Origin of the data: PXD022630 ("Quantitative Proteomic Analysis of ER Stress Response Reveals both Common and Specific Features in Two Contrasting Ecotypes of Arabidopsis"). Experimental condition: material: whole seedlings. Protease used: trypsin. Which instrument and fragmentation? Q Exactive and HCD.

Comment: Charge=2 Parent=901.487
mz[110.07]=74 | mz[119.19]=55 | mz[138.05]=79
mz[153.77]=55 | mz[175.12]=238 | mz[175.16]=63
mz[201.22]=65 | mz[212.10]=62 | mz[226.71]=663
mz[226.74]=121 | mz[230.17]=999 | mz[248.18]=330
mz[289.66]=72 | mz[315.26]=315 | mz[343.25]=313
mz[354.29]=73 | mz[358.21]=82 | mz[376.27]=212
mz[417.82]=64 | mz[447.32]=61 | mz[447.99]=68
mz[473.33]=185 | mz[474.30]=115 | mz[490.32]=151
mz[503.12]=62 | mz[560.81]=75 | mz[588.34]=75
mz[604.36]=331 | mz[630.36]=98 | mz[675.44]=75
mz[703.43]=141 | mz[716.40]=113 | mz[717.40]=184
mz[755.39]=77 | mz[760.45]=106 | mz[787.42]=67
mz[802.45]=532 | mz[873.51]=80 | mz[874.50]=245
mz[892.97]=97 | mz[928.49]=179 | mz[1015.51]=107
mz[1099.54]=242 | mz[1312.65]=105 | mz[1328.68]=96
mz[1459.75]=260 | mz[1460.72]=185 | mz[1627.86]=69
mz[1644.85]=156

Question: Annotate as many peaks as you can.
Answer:
y1: 175.12
intact tag: 230.17
a1: 315.26
b1: 343.25
y3-NH3: 358.21
y4: 474.30
b2: 490.32
b3: 604.36
a4: 675.44
b4: 703.43
y6: 717.40
b5: 760.45
b6: 874.50
p-NH3(2+): 892.97
y8: 928.49
y10: 1099.54
y12: 1312.65
b10: 1328.68
b13: 1627.86

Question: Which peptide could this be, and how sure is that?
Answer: (tmt)-IFNVGNPNNEVTVR
P(correct): 99%